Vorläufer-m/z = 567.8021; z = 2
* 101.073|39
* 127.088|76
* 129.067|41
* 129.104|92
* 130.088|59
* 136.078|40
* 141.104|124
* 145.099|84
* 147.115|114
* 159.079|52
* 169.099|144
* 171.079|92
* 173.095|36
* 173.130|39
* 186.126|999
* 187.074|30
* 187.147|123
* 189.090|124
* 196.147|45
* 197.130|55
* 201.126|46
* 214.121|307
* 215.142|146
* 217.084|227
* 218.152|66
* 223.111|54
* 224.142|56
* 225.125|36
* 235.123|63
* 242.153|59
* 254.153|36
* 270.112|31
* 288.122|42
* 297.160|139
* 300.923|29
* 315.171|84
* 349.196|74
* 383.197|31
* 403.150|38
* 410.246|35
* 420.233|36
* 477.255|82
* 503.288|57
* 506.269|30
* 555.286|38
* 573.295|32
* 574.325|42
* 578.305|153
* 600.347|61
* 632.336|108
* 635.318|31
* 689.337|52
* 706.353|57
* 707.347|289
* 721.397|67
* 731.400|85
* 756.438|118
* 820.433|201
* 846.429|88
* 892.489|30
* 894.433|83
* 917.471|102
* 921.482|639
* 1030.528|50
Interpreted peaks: a2 at 186.126 | y9 at 921.482 | b2 at 214.121 | y7 at 707.347 | y8 at 820.433 | y6 at 578.305 | internal TI at 215.142 | b3-H2O at 297.160 | internal TI-CO at 187.147 | y1 at 147.115 | y1-H2O at 129.104 | b3 at 315.171 | y5 at 477.255 | y3 at 349.196 | y2 at 218.152 | y1-NH3 at 130.088 | internal TI-H2O at 197.130 | y7-H2O at 689.337 | internal TG at 159.079 | y2-NH3 at 201.126 | internal ETG at 288.122 | internal GA at 129.067 | internal GA-CO at 101.073 | y4 at 420.233 | b4-H2O at 410.246 | internal ETG-H2O at 270.112
Putative peptide: NVTIETGAMAK
Conf.: 99%
Modifications: none | Formula: C47H83N13O17S | Calculated monoisotopic mass: 1133.5751 Da | Error: +12.8 ppm | Intensity explained: 61% | Backbone bonds with an ion: 9 of 10 | Protein: Dihydrolipoyl dehydrogenase (lpdA, A0A7Z8G4T7) | Protein positions: 232-242 | Order not fixed by the main ion series: N1-V2
Likely interfering peptide: ELSTAEMVEK, 2+, precursor 568.79. Ions: y4 at 506.269 | y5 at 635.318 | y6 at 706.353 | y8 at 894.433

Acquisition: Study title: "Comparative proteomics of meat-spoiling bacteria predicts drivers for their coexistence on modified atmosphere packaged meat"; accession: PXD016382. Recorded for this sample: material: bacterial cells; medium: meat simulation medium; time: exponential growth phase. Proteolytic enzyme: trypsin. MS/MS on Q Exactive HF-X, fragmentation by HCD.